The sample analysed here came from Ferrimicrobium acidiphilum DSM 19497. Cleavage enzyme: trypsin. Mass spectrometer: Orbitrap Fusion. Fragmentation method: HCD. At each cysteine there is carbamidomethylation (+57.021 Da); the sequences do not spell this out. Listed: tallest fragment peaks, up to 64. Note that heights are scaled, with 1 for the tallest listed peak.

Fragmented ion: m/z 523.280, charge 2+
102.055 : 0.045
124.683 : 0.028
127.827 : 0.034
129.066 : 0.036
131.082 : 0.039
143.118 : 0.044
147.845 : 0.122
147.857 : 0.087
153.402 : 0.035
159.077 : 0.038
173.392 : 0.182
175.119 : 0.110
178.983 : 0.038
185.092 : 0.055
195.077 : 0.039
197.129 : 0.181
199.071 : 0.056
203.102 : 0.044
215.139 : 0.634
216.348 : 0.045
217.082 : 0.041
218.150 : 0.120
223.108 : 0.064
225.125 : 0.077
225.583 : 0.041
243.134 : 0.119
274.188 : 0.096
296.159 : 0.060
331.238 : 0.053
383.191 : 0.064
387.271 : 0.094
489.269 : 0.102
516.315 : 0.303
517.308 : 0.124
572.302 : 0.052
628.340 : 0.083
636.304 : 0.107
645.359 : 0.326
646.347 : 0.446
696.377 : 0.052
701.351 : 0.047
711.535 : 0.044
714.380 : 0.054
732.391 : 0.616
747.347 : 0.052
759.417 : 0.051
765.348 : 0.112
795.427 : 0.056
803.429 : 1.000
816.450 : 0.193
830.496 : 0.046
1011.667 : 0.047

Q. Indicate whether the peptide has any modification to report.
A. Yes, namely deamidation on Q5.

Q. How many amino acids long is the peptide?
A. The peptide is 9 residues long.

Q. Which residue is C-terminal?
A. Arginine [R].

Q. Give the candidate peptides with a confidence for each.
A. EIASQ[+0.9840]ELVR
Match probability: 98%

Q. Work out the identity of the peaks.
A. 175.119 -> y1; 274.188 -> y2; 387.271 -> y3; 516.315 -> y4; 645.359 -> y5; 732.391 -> y6; 803.429 -> y7; 243.134 -> b2; 714.380 -> y6-H2O; 225.125 -> b2-H2O; 296.159 -> b3-H2O; 383.191 -> b4-H2O; 102.055 -> a1; 215.139 -> a2; 131.082 -> int(AS-CO); 159.077 -> int(AS); 199.071 -> int(SQ[+0.9840]-H2O); 217.082 -> int(SQ[+0.9840])

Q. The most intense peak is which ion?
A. Peak m/z 803.429 -> y7: the last 7 residues (ASQELVR), charge 1+.

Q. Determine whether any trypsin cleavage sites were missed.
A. Zero missed sites.